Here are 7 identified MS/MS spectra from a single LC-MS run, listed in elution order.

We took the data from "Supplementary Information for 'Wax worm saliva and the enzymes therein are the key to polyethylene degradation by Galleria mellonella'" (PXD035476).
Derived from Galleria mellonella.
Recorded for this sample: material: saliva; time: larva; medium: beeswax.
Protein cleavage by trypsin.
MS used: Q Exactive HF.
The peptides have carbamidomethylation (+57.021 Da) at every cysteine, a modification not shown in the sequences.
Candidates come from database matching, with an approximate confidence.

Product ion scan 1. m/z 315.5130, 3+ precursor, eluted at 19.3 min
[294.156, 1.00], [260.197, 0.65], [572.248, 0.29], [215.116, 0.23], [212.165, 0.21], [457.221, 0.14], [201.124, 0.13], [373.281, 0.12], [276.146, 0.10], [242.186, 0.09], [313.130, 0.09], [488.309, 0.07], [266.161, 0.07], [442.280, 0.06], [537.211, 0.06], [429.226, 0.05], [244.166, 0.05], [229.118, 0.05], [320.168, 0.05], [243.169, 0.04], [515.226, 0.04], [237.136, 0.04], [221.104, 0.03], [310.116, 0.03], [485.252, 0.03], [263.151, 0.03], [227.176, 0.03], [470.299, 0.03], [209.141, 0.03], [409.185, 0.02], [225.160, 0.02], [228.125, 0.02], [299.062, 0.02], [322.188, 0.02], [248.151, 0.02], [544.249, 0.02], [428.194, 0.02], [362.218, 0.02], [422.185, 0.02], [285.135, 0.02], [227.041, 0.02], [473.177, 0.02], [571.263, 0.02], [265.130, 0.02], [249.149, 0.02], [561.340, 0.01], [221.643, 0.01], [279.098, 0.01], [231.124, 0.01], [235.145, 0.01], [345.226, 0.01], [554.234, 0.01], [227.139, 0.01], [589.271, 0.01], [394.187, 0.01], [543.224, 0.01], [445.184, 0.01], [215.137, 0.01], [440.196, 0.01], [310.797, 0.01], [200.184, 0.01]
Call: GHVYDILK
P(correct): 0.85
Protein match: Malic enzyme (LOC113518815, A0A6J1WUN0)
Position in protein: 206-213
Ion assignments: y(2) at 260.197, y(3) at 373.281, y(4) at 488.309, b(3) at 294.156, b(4) at 457.221, b(5) at 572.248, y(2)-18 at 242.186, y(2)-17 at 243.169, y(4)-18 at 470.299, b(3)-18 at 276.146, b(5)-18 at 554.234, a(3) at 266.161, a(4) at 429.226, a(5) at 544.249, int. DI-28 at 201.124, int. HV-28 at 209.141, int. IL at 227.176, int. DI at 229.118, int. HV at 237.136, int. YD at 279.098, int. HVYD at 515.226

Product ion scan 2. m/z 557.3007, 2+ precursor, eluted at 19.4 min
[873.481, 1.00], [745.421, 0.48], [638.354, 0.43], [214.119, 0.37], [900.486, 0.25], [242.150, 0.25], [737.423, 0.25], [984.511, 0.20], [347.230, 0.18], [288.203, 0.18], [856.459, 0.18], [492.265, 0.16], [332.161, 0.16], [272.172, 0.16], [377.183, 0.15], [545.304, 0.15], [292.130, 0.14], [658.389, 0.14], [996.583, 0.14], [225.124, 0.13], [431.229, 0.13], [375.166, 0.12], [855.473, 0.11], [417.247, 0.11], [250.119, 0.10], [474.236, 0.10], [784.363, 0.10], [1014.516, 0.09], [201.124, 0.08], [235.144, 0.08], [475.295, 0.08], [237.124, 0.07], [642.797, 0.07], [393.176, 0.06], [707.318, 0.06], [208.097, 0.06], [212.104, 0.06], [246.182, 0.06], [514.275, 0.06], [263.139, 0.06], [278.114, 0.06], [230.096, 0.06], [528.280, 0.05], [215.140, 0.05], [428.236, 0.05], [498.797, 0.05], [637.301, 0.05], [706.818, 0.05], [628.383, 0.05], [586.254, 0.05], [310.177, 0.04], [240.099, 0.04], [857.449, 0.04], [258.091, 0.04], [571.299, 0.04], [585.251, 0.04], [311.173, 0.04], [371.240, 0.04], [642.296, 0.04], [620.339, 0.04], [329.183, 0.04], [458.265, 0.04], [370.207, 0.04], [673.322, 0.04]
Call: VNYVYQTVK
P(correct): 0.99
Protein match: Glucose-1-phosphatase-like (LOC113518005, A0A6J1WSS3)
Position in protein: 345-353
Ion assignments: y(2) at 246.182, y(3) at 347.230, y(5) at 638.354, y(6) at 737.423, y(7) at 900.486, b(2) at 214.119, b(3) at 377.183, y(4)-17 at 458.265, y(5)-18 at 620.339, int. QTV-18 at 311.173, int. QTV at 329.183, int. YQT-18 at 375.166, int. YQT at 393.176

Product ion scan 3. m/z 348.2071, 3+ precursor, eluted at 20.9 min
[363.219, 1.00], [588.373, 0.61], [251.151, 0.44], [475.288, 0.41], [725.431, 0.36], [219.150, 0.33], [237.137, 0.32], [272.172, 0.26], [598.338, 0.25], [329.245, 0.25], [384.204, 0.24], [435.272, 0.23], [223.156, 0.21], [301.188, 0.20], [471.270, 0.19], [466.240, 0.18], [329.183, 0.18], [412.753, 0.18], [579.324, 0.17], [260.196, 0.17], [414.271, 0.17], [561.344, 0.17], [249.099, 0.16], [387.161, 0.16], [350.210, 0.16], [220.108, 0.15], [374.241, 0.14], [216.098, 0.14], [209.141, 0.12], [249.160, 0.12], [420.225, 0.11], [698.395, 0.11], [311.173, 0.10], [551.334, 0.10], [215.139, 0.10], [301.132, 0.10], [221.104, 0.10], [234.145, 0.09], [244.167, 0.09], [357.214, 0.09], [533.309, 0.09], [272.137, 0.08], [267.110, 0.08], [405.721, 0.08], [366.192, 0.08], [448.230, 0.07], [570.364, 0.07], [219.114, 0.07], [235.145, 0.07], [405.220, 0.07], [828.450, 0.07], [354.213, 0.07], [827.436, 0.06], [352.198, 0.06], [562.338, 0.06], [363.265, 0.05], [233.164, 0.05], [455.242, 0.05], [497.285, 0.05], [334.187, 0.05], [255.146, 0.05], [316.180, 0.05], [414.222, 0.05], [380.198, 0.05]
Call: AFVHLTNLK
P(correct): 0.99
Protein match: LOW QUALITY PROTEIN: connectin-like (LOC113523236, A0ABM3MDU7)
Position in protein: 203-211
Ion assignments: y(2) at 260.196, y(3) at 374.241, y(4) at 475.288, y(5) at 588.373, y(6) at 725.431, y(6)^2 at 363.219, y(7)^2 at 412.753, b(2) at 219.114, b(4) at 455.242, y(3)-17 at 357.214, y(5)-18 at 570.364, y(6)-18^2 at 354.213, int. LTN-18 at 311.173, int. LTN at 329.183, int. HLT-18 at 334.187, int. HLT at 352.198, int. FVH at 384.204, int. HLTN at 466.240, int. FVHL at 497.285

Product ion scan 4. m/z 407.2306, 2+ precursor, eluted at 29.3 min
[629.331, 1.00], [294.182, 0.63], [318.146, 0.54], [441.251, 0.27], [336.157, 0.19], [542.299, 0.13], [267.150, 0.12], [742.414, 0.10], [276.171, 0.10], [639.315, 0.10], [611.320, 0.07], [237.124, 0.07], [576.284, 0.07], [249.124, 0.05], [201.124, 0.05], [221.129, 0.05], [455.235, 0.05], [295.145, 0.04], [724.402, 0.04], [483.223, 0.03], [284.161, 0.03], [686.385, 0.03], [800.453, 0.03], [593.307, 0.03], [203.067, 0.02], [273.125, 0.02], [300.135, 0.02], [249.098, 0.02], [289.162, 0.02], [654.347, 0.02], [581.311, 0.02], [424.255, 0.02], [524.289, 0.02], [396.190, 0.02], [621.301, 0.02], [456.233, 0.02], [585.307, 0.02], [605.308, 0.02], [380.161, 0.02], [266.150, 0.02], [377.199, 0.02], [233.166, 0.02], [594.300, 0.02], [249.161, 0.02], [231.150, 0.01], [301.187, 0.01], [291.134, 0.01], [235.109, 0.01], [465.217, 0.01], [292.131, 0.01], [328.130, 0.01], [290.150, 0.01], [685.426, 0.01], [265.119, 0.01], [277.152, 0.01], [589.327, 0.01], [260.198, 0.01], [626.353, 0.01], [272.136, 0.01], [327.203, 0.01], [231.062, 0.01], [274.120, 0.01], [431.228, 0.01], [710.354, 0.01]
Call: ALSTFFK
P(correct): 0.99
Protein match: Transferrin (LOC113509694, Q6UQ29)
Position in protein: 171-177
Ion assignments: y(2) at 294.182, y(3) at 441.251, y(4) at 542.299, y(5) at 629.331, y(6) at 742.414, y(2)-18 at 276.171, y(2)-17 at 277.152, y(4)-18 at 524.289, y(5)-18 at 611.320, y(6)-18 at 724.402, int. LS at 201.124, int. TF-28 at 221.129, int. TF at 249.124, int. FF-28 at 267.150, int. FF at 295.145, int. STF-18 at 318.146, int. STF at 336.157, int. TFF at 396.190, int. STFF at 483.223

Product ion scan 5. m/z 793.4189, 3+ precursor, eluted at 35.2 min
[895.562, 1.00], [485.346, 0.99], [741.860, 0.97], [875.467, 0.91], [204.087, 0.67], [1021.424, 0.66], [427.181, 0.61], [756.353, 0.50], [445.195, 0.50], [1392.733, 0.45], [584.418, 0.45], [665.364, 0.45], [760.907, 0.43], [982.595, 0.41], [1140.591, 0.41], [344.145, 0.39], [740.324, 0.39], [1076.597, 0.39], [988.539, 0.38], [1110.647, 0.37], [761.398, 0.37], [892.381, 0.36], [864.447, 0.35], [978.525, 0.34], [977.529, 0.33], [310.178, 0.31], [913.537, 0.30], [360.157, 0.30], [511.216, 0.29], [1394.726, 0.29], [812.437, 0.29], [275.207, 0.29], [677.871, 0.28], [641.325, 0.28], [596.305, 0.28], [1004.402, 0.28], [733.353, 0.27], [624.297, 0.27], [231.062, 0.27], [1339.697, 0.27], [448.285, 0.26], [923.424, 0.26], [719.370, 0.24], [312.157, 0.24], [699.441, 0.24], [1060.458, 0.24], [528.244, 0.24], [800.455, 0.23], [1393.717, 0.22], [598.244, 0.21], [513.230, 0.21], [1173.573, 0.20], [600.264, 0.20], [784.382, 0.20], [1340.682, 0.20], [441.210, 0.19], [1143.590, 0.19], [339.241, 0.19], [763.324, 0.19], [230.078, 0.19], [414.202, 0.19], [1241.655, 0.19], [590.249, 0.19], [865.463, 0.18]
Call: LGDQNIDPSVNDGASPVDVPIKK
P(correct): 0.90
Protein match: Venom protease-like (LOC113513548, A0A6J1WGW6)
Position in protein: 205-227
Ion assignments: y(2) at 275.207, y(4) at 485.346, y(5) at 584.418, y(6) at 699.441, y(8) at 895.562, y(8)^2 at 448.285, y(9) at 982.595, y(11) at 1110.647, b(4) at 414.202, b(5) at 528.244, b(6) at 641.325, b(7) at 756.353, b(5)-17 at 511.216, b(6)-17 at 624.297, b(9)-17 at 923.424, int. PVD at 312.157, int. PIK at 339.241, int. PSVND at 513.230
Apparently also in the isolation window: DDLTYLDKDM[Oxidation]LVK [z=2] - b(2) at 231.062, b(3) at 344.145, b(4) at 445.195, y(7) at 864.447, y(8) at 977.529, y(9) at 1140.591

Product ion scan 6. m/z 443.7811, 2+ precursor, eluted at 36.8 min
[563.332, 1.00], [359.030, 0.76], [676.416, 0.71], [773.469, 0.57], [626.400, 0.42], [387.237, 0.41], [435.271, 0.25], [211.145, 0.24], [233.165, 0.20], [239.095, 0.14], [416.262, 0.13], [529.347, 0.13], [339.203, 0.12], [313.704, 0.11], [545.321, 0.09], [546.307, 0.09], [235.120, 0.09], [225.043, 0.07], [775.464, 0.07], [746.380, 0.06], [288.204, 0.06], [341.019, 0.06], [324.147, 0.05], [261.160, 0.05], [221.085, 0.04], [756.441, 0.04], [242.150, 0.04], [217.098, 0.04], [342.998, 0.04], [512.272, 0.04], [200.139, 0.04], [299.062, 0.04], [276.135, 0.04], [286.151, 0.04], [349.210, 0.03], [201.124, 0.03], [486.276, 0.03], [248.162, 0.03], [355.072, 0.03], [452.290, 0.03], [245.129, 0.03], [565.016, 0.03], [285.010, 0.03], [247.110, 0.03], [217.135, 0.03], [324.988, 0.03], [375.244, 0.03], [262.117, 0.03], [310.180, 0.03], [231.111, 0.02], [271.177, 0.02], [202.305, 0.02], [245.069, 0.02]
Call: IPIQFLR
P(correct): 0.99
Protein match: Collagen alpha-5(IV) chain (LOC113517042, A0A6J1WQF3)
Position in protein: 692-698
Ion assignments: y(2) at 288.204, y(3) at 435.271, y(4) at 563.332, y(5) at 676.416, y(6) at 773.469, y(6)^2 at 387.237, b(2) at 211.145, b(4) at 452.290, y(2)-17 at 271.177, y(4)-18 at 545.321, y(4)-17 at 546.307, y(6)-17 at 756.441, int. FL-28 at 233.165, int. IQ at 242.150, int. FL at 261.160, int. QF at 276.135, int. PIQ at 339.203, int. PIQF at 486.276

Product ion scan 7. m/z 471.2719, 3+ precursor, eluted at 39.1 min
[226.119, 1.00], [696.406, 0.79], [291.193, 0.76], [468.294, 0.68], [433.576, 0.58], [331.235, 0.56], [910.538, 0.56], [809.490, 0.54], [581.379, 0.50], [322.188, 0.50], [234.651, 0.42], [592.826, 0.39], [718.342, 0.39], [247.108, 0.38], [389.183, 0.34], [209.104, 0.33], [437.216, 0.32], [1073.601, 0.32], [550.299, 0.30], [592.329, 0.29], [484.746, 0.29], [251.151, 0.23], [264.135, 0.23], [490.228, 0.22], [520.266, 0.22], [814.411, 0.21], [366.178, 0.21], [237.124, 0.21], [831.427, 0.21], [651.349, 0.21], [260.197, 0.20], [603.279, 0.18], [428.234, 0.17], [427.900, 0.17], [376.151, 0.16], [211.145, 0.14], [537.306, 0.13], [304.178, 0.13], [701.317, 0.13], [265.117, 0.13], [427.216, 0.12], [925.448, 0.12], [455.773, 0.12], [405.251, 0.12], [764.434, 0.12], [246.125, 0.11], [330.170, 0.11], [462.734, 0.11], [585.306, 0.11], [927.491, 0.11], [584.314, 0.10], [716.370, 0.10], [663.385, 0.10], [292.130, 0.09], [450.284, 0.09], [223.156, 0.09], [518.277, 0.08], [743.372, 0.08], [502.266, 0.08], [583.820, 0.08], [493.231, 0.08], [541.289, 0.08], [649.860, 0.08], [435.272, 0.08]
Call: LPQYTLDLHAIK
P(correct): 0.99
Ion assignments: y(2) at 260.197, y(3) at 331.235, y(4) at 468.294, y(4)^2 at 234.651, y(5) at 581.379, y(5)^2 at 291.193, y(6) at 696.406, y(7) at 809.490, y(7)^2 at 405.251, y(8) at 910.538, y(8)^2 at 455.773, y(9) at 1073.601, y(9)^2 at 537.306, y(11)^2 at 649.860, y(11)^3 at 433.576, b(2) at 211.145, b(4) at 502.266, b(7) at 831.427, b(9)^2 at 541.289, y(4)-18 at 450.284, y(10)-18^2 at 592.329, y(10)-17^2 at 592.826, b(5)-18 at 585.306, b(8)-17 at 927.491, int. HA at 209.104, int. LH-28 at 223.156, int. PQ at 226.119, int. YT-28 at 237.124, int. YT-18 at 247.108, int. LH at 251.151, int. QY-28 at 264.135, int. YT at 265.117, int. QY at 292.130, int. LHA at 322.188, int. DLH at 366.178, int. PQY at 389.183, int. LHAI at 435.272, int. DLHA at 437.216, int. PQYT at 490.228, int. YTLD at 493.231, int. PQYTLD at 718.342